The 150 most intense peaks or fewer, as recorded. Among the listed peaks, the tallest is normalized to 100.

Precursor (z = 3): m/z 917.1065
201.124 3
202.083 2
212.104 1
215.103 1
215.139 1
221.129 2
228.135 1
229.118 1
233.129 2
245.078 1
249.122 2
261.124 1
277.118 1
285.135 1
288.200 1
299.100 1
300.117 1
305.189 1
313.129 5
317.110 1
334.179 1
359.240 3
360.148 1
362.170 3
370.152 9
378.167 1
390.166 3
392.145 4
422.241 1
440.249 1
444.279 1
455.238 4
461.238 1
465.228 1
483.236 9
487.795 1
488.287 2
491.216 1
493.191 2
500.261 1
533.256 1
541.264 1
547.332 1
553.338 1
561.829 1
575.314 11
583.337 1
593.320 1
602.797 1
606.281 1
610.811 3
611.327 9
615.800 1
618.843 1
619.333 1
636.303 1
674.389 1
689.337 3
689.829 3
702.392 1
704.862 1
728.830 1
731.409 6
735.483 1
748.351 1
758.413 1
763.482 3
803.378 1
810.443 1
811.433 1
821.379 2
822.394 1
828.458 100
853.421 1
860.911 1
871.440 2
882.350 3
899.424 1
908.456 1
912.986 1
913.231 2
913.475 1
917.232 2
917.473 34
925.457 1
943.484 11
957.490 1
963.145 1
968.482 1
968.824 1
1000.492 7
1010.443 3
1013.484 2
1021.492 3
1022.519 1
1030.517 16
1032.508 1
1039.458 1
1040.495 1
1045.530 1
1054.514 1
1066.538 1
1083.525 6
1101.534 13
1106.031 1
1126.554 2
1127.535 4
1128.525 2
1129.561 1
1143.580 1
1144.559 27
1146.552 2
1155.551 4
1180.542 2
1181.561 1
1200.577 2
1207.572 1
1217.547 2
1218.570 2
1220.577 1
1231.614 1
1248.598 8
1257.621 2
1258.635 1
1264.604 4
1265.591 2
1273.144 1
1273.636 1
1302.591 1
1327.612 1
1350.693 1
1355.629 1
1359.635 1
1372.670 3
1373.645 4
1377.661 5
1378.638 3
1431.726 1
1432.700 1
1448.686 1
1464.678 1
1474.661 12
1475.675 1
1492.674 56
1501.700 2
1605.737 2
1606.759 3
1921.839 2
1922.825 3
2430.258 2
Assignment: (fo)-HFGLKPYETFEDINSDPGVSEALR (probable, 90%)
Mods: formylation on the N-terminus
Chemical formula: C123H181N31O41
Monoisotopic mass: 2748.3031 Da
Bonds covered: 20 of 23
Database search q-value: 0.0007
Measured neutral mass: 2748.298 Da
Order not fixed by the main ion series: H1-F2, P6-Y7, L23-R24
Assignments: 828.458 y8, 1492.674 b12, 1144.559 y11, 1030.517 y10, 1101.534 b9, 1474.661 b12-H2O, 575.314 y5, 943.484 y9, 483.236 b4, 370.152 b3, 611.327 b5, 1248.598 b10, 1000.492 b8, 731.409 y7, 1083.525 b9-H2O, 313.129 b2, 1377.661 b11, 1127.535 y11-NH3, 392.145 FED internal, 455.238 a4, 689.337 b11++, 359.240 y3, 390.166 PYE internal, 1372.670 y13, 201.124 DI-CO internal, 488.287 y4, 1501.700 y14, 233.129 PY-CO internal, 1257.621 y12, 221.129 TF-CO internal, 1605.737 b13, 249.122 TF internal, 1126.554 y11-H2O, 493.191 TFED internal, 202.083 NS internal, 1921.839 b16, 871.440 b7, 1013.484 y10-NH3, 1359.635 b11-H2O, 1464.678 a12, 288.200 y2, 317.110 NSD internal, 261.124 PY internal, 615.800 b10-H2O++, 277.118 FE internal, 1258.635 y12 M+1, 285.135 a2, 925.457 y9-H2O, 1475.675 b12-H2O M+1, 300.117 SDP internal, 1181.561 y21-H2O++, 229.118 DI internal, 1355.629 y13-NH3, 803.378 b13++, 811.433 y8-NH3, 810.443 y8-H2O, 674.389 y6, 491.216 PYET internal, 465.228 b4-H2O, 299.100 NSD-H2O internal, 853.421 b7-H2O, 228.135 IN internal, 593.320 b5-H2O, 245.078 ED internal, 583.337 a5, 378.167 ETF internal, 541.264 PGVSEA internal

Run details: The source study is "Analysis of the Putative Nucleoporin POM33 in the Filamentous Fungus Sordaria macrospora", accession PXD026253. Sample organism: Sordaria macrospora. Experimental condition: material: mycelium; medium: biomalt maize medium (BMM), liquid; time: 3 days growth; extract: anti-TagRFP-T pulldown, in-gel tryptic digest. Proteins were cut into peptides with trypsin. Data were collected on Q Exactive HF. Fragment peaks have been charge-reduced to 1+ wherever their charge could be determined.